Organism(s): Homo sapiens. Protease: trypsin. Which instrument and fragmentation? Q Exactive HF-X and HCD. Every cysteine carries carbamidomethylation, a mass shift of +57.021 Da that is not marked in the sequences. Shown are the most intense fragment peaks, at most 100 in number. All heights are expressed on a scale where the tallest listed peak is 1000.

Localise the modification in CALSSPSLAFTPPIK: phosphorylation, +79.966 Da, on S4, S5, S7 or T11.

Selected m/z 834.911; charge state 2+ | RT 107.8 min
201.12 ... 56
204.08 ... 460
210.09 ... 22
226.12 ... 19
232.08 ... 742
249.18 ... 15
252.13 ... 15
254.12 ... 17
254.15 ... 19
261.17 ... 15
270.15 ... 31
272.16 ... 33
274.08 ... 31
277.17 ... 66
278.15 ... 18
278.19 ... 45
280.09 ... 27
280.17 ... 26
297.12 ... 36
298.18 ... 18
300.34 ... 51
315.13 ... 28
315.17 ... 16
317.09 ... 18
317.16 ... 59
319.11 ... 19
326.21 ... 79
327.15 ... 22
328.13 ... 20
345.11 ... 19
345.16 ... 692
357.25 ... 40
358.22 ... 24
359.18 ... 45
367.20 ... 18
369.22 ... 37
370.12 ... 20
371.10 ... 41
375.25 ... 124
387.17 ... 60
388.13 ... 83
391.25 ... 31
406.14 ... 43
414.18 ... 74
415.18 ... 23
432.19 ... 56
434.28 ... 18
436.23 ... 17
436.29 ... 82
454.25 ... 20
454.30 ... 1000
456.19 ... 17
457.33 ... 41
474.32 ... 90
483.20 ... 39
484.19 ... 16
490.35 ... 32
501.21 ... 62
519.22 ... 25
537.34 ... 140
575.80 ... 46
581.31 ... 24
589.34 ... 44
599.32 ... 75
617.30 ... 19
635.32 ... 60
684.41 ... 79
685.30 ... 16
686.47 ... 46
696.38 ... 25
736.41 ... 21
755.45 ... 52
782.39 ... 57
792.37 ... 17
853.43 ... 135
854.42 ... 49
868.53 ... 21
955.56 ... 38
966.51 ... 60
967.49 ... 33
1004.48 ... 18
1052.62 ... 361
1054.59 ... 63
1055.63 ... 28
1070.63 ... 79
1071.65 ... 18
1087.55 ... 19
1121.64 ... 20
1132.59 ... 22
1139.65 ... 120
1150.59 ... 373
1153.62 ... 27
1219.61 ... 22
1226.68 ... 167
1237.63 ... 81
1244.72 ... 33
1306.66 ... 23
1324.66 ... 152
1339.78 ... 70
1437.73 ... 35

The assignment to T11 agrees with y5 at 635.32, y7 at 853.43 and y8 at 966.51, while the assignment to S7 does not. The site that agrees with y7 at 853.43, y8 at 966.51 and y10 at 1150.59 is T11 and not S5. A fit to y7 at 853.43, y10 at 1150.59 and y11 at 1237.63 is obtained with T11 and not with S4. The modified site is T11, giving CALSSPSLAFT[Phospho]PPIK.

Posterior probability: 0.99
Annotation: 454.30 y4; 232.08 b2; 345.16 b3; 204.08 a2; 1150.59 y10; 1052.62 y10-H3PO4; 1226.68 y12-H3PO4; 1324.66 y12; 537.34 y5-H3PO4; 853.43 y7; 1139.65 y11-H3PO4; 436.29 y4-H2O; 1237.63 y11; 684.41 y6-H3PO4; 414.18 b4-H2O; 1339.78 y13-H3PO4; 501.21 b5-H2O; 966.51 y8; 635.32 y5; 317.16 a3; 782.39 y6; 432.19 b4; 201.12 LS internal; 755.45 y7-H3PO4; 575.80 y10++; 357.25 y3; 955.56 y9-H3PO4; 1437.73 y13; 272.16 ALS internal; 280.17 PSL-H2O internal; 519.22 b5; 1306.66 y12-H2O; 1219.61 y11-H2O; 327.15 b3-H2O; 1132.59 y10-H2O; 868.53 y8-H3PO4; 617.30 y5-H2O; 254.15 ALS-H2O internal; 298.18 PSL internal; 685.30 b7-H2O